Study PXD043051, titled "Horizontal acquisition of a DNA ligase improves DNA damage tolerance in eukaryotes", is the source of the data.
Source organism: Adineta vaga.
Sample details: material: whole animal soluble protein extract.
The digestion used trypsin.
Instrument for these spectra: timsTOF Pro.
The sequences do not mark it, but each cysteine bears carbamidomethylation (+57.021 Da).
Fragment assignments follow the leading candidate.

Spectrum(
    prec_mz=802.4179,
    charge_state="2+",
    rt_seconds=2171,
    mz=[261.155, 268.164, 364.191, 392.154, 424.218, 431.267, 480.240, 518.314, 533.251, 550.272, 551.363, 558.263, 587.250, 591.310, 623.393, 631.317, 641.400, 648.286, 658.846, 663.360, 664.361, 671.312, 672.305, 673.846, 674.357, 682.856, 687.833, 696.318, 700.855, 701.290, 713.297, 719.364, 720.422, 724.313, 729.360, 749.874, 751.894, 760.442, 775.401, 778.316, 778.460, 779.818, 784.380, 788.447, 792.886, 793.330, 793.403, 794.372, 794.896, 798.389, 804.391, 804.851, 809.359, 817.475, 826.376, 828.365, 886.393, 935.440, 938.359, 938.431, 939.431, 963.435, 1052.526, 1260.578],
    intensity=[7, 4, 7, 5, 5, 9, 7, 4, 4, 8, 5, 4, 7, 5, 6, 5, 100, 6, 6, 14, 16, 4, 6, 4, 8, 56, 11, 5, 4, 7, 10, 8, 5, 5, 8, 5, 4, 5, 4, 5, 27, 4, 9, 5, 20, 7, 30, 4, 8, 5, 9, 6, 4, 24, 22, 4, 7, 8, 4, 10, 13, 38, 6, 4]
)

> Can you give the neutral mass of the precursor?
Result 1602.821 Da; calc: (m/z − 1.00728) × 2.

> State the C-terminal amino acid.
That is lysine (K).

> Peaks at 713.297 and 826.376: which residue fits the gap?
With a residue mass of 113.084, leucine or isoleucine (L/I) matches the gap of 113.079.

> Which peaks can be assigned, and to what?
y3 at 261.155; internal PLG at 268.164; b4 at 424.218; y5 at 431.267; internal PSCEI at 587.250; y7 at 641.400; y13-H2O++ at 673.846; y13++ at 682.856; b13++ at 700.855; b6 at 713.297; internal PSCEIH at 724.313; b14++ at 729.360; y8 at 778.460; parent-H2O++ at 793.403; b7-NH3 at 809.359; b7 at 826.376; a8 at 935.440; b8 at 963.435

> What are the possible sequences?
{"(pyro)-QKPSCEIHPLGIGGK": "99%"}

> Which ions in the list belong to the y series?
y3, y5, y7, y8 and y13.